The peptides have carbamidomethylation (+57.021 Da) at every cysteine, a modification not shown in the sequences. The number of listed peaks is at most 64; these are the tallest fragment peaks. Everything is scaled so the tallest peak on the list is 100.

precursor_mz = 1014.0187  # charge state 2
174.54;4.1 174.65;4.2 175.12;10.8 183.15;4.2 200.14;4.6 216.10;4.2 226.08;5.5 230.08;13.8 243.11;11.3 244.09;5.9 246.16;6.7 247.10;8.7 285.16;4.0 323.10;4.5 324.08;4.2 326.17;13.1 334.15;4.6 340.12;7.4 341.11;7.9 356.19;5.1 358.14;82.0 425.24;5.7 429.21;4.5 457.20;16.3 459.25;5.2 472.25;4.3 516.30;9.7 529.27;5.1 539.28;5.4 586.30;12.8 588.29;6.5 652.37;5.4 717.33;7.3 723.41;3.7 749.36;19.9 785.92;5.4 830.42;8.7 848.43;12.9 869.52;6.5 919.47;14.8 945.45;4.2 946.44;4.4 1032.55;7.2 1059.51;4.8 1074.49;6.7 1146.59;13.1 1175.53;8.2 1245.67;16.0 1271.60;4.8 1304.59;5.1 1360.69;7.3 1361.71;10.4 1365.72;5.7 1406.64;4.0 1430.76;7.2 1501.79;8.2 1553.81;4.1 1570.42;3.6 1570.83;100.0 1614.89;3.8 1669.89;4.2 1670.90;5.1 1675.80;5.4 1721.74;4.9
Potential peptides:
#1 NDQVPLDVNLAVYGGPEAR: 0.99
Mods: none
Elemental formula: C88H139N25O30
Mass error: +5.4 ppm
Bonds covered: 15 of 18
Neutral mass: 2026.023 Da
Order not shown by the fragments: N1-D2, P5-L6, P16-E17
Marked peaks: {"y1": 175.12, "int. DQ-CO": 216.10, "b2": 230.08, "int. DQ": 244.09, "y2": 246.16, "int. PLD": 326.17, "b3-H2O": 340.12, "b3-NH3": 341.11, "b3": 358.14, "int. VPLD": 425.24, "a4": 429.21, "b4": 457.20, "y4": 472.25, "y5": 529.27, "int. PLDVN": 539.28, "y6": 586.30, "int. PLDVNL": 652.37, "y7": 749.36, "y15 2+": 785.92, "y8-H2O": 830.42, "y8": 848.43, "y9": 919.47, "y10": 1032.55, "y11": 1146.59, "y12": 1245.67, "y13": 1360.69, "y13 M+1": 1361.71, "y15-NH3": 1553.81, "y15": 1570.83, "y16": 1669.89, "y16 M+1": 1670.90}

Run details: For digestion, trypsin was used. MS/MS fragmentation: HCD.